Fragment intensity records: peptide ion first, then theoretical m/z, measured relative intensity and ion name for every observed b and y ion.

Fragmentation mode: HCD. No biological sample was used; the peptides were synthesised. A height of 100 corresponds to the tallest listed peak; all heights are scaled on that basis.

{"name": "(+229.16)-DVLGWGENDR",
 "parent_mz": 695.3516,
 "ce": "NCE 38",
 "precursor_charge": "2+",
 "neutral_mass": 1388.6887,
 "peak_mz": [175.119, 290.146, 345.197, 404.189, 444.266, 533.231, 557.350, 590.253, 614.371, 776.332, 800.450, 833.354, 857.472, 946.438, 986.514, 1045.506, 1100.557, 1215.584],
 "ab": [100, 7, 96, 27, 58, 3, 43, 14, 59, 9, 18, 35, 19, 26, 15, 41, 5, 18],
 "annotation": ["y1", "y2", "b1", "y3", "b2", "y4", "b3", "y5", "b4", "y6", "b5", "y7", "b6", "y8", "b7", "y9", "b8", "b9"]}

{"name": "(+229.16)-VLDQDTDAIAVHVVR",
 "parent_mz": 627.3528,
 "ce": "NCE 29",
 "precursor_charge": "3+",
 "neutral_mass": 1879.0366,
 "peak_mz": [175.119, 255.661, 274.187, 305.195, 329.239, 340.714, 373.256, 397.256, 432.774, 442.323, 490.288, 510.315, 540.812, 557.350, 609.383, 680.420, 685.408, 754.401, 793.504, 800.435, 803.936, 853.470, 864.541, 901.483, 979.568, 1016.510, 1080.616, 1087.547, 1195.643, 1200.631, 1271.668, 1370.736],
 "ab": [8, 15, 7, 10, 7, 20, 12, 14, 15, 17, 6, 39, 8, 23, 41, 100, 17, 8, 34, 31, 5, 5, 18, 5, 21, 27, 5, 53, 3, 7, 7, 4],
 "annotation": ["y1", "y4++", "y2", "y5++", "b1", "y6++", "y3", "y7++", "y8++", "b2", "y9++", "y4", "y10++", "b3", "y5", "y6", "b4", "b12++", "y7", "b5", "b13++", "b14++", "y8", "b6", "y9", "b7", "y10", "b8", "y11", "b9", "b10", "b11"]}

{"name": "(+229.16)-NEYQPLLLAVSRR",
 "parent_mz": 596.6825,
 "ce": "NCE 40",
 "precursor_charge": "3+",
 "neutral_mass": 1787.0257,
 "peak_mz": [175.119, 259.164, 294.682, 331.220, 344.213, 351.224, 407.767, 418.252, 464.309, 473.256, 512.835, 517.320, 576.864, 588.358, 636.319, 701.442, 722.917, 764.378, 807.464, 814.526, 861.430, 927.610, 974.514, 1024.663, 1087.599],
 "ab": [51, 2, 5, 2, 13, 8, 6, 5, 1, 84, 11, 7, 1, 17, 66, 15, 2, 100, 4, 11, 4, 3, 16, 8, 4],
 "annotation": ["y1", "y4++", "y5++", "y2", "b1", "y6++", "y7++", "y3", "y8++", "b2", "y9++", "y4", "y10++", "y5", "b3", "y6", "y12++", "b4", "b12++", "y7", "b5", "y8", "b6", "y9", "b7"]}

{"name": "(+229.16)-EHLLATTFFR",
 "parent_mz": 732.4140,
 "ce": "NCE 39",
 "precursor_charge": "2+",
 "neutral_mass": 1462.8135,
 "peak_mz": [175.119, 322.187, 359.213, 397.242, 447.766, 469.256, 496.272, 570.303, 609.356, 671.351, 722.440, 742.388, 793.477, 855.472, 894.525, 968.556, 1105.615],
 "ab": [90, 9, 85, 32, 7, 6, 100, 6, 75, 11, 40, 33, 26, 60, 8, 41, 45],
 "annotation": ["y1", "y2", "b1", "b5++", "b6++", "y3", "b2", "y4", "b3", "y5", "b4", "y6", "b5", "y7", "b6", "y8", "y9"]}

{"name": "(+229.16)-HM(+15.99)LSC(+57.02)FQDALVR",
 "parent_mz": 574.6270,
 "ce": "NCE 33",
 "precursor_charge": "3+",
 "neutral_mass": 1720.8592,
 "peak_mz": [175.119, 184.118, 257.636, 274.187, 314.178, 351.201, 357.694, 367.229, 387.271, 424.735, 437.709, 458.309, 504.750, 511.243, 514.265, 573.336, 627.349, 632.786, 668.305, 701.394, 714.381, 848.462, 874.411, 1008.493, 1021.480, 1095.525],
 "ab": [31, 6, 83, 14, 41, 6, 48, 43, 12, 4, 21, 51, 4, 9, 39, 100, 22, 12, 3, 72, 20, 51, 12, 26, 4, 19],
 "annotation": ["y1", "b1++", "b2++", "y2", "b3++", "y6++", "b4++", "b1", "y3", "y7++", "b5++", "y4", "y8++", "b6++", "b2", "y5", "b3", "b8++", "b9++", "y6", "b4", "y7", "b5", "y8", "b6", "y9"]}

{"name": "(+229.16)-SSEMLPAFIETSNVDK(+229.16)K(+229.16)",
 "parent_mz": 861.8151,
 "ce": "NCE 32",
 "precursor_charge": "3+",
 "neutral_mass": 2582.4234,
 "peak_mz": [317.202, 367.270, 376.276, 404.234, 424.784, 474.318, 531.340, 533.277, 574.856, 625.379, 664.317, 689.901, 733.534, 746.443, 777.401, 819.977, 848.561, 855.496, 874.454, 904.022, 945.491, 947.629, 960.564, 1026.084, 1061.672, 1090.605, 1092.560, 1104.585, 1134.121, 1148.704, 1205.644, 1249.752, 1334.686, 1378.794, 1435.734, 1491.878, 1638.947, 1807.037, 1850.904],
 "ab": [10, 100, 15, 5, 5, 9, 9, 20, 10, 25, 38, 10, 15, 9, 74, 9, 16, 7, 2, 51, 22, 5, 8, 6, 7, 3, 15, 4, 3, 9, 11, 12, 5, 9, 1, 3, 2, 3, 5],
 "annotation": ["b1", "y2++", "y1", "b2", "y3++", "y4++", "y5++", "b3", "y6++", "y7++", "b4", "y8++", "y2", "y9++", "b5", "y10++", "y3", "y11++", "b6", "y12++", "b7", "y4", "y13++", "y14++", "y5", "y15++", "b8", "b16++", "y16++", "y6", "b9", "y7", "b10", "y8", "b11", "y9", "y10", "y12", "b15"]}

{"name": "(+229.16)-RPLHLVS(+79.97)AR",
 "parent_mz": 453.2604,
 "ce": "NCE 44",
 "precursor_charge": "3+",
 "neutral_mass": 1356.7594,
 "peak_mz": [175.119, 193.639, 246.156, 298.708, 367.237, 386.271, 423.779, 473.313, 483.324, 596.408, 733.467],
 "ab": [100, 5, 17, 5, 58, 9, 24, 12, 4, 7, 8],
 "annotation": ["y1", "b1++", "y2", "b3++", "b4++", "b1", "b5++", "b6++", "b2", "b3", "b4"]}

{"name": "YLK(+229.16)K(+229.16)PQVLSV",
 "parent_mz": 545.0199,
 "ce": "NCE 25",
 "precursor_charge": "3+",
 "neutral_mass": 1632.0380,
 "peak_mz": [118.086, 205.118, 277.155, 317.710, 318.202, 417.271, 496.339, 500.324, 545.329, 608.895, 634.413, 642.382, 658.429, 678.953, 714.971, 758.487],
 "ab": [5, 35, 1, 2, 7, 2, 61, 11, 100, 19, 6, 13, 58, 7, 73, 16],
 "annotation": ["y1", "y2", "b2", "b3++", "y3", "y4", "b4++", "y7++", "y5", "b6++", "b3", "y6", "b7++", "y8++", "b8++", "b9++"]}